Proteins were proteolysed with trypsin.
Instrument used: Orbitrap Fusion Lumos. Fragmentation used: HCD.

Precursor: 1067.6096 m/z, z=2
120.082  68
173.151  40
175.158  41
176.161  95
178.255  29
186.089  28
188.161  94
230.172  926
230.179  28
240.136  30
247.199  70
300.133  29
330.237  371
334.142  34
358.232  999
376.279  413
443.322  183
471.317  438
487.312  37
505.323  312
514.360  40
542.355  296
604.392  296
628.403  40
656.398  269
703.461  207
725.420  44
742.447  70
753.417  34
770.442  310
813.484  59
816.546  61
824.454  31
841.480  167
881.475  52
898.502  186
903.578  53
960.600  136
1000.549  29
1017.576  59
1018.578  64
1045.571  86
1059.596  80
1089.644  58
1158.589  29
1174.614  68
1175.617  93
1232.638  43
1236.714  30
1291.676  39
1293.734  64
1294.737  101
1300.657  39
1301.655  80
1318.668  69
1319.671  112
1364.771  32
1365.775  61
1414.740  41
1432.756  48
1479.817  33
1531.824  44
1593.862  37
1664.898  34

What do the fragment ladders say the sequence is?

Precursor m/z 1067.6096, charge 2+, neutral mass 2133.205 Da.

From the C-terminus, the y series, with water plus one proton (19.018) as its origin:
y1 376.279: +357.261 = K(+229.16)
y2 505.323: +129.044 = E
y3 604.392: +99.069 = V
y4 703.461: +99.069 = V
y5 816.546: +113.085 = L/I
y6 903.578: +87.032 = S
y7 960.600: +57.022 = G
y8 1089.644: +129.044 = E
y9 1236.714: +147.070 = F
y10 1293.734: +57.020 = G
y11 1364.771: +71.037 = A
From the final y ion to the whole peptide (MH+): 769.44 = an unassigned stretch

b series from the N-terminal end, starting value H+ (1.007):
b1 358.232: +357.225 = Q with the terminal +229.16
b2 471.317: +113.085 = L/I
b3 542.355: +71.038 = A
b4 656.398: +114.043 = N
b5 770.442: +114.044 = N
b6 841.480: +71.038 = A
b7 898.502: +57.022 = G
b8 1045.571: +147.069 = F
b9 1174.614: +129.043 = E
b11 1318.668: +144.054 = maybe G + S; order not shown

The matching peptide is (+229.16)-QIANNAGFEGSIVVEK(+229.16); 2133.184 Da is its calculated mass. The steps do not tell L from I, so the letters chosen there are not shown by the ladders.

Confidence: very high
Peak labels: imm F (120.082); int. AN (186.089); intact tag (230.172); int. ANN (300.133); a1 (330.237); int. GFE (334.142); b1 (358.232); y1 (376.279); a2 (443.322); b2 (471.317); y2-H2O (487.312); y2 (505.323); a3 (514.360); b3 (542.355); y3 (604.392); a4 (628.403); b4 (656.398); y4 (703.461); a5 (742.447); b5-NH3 (753.417); b5 (770.442); a6 (813.484); y5 (816.546); b6-NH3 (824.454); b6 (841.480); b7-NH3 (881.475); b7 (898.502); y6 (903.578); y7 (960.600); a8 (1017.576); a8 isotope (1018.578); b8 (1045.571); y8 (1089.644); b9 (1174.614); b9 isotope (1175.617); y9 (1236.714); y10 (1293.734); b11-H2O (1300.657); b11 (1318.668); b11 isotope (1319.671); y11 (1364.771); b12-NH3 (1414.740)